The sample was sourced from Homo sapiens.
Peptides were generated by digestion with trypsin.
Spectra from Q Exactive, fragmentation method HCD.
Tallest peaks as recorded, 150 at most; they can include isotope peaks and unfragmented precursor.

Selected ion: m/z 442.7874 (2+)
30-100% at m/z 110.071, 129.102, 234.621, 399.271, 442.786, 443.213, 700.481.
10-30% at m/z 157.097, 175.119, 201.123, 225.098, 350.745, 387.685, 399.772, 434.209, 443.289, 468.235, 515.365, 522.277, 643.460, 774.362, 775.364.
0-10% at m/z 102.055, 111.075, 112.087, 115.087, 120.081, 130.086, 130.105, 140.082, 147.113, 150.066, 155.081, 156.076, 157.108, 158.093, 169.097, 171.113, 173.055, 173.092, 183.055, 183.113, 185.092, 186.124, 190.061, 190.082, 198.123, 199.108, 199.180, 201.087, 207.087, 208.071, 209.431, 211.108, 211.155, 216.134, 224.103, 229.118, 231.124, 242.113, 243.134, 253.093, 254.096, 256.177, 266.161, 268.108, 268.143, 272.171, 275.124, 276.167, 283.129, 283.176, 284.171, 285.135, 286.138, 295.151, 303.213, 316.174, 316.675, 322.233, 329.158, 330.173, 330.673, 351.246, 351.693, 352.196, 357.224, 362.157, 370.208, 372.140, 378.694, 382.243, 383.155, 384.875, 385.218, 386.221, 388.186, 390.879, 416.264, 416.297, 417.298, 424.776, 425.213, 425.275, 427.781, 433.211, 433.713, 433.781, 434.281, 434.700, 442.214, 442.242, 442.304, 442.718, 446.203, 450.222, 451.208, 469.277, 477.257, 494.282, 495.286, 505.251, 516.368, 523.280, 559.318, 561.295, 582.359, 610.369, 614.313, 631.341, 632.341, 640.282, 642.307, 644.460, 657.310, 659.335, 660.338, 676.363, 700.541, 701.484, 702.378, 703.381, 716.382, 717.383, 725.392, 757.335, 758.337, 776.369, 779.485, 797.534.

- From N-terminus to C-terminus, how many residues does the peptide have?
  The peptide has 8 residues.

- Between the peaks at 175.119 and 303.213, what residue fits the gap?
  Observed difference: 128.094. Matching residue: lysine (K). Residue mass: 128.095.

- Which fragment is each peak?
  175.119,y1+ +R
303.213,y2+ +K
416.297,y3+ +L
515.365,y4+ +V
643.460,y5+ +K
322.233,y5++
700.481,y6+ +G
350.745,y6++
797.534,y7+ +P
399.271,y7++
185.092,b2+ +SP
242.113,b3+ +G
370.208,b4+ +K
469.277,b5+ +V
582.359,b6+ +L
157.108,y1-H2O+
158.093,y1-NH3+
224.103,b3-H2O+
157.097,a2+
433.781,precursor-H2O++
442.786,precursor++
283.176,internal-PGK
382.243,internal-PGKV
112.087,imm. R-NH3
351.246,y6++ 13C
399.772,y7++ 13C
417.298,y3+ 13C
434.281,precursor-H2O++ 13C
443.289,precursor++ 13C
516.368,y4+ 13C
644.460,y5+ 13C
701.484,y6+ 13C

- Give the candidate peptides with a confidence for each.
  {"SPGKVLKR": 0.99}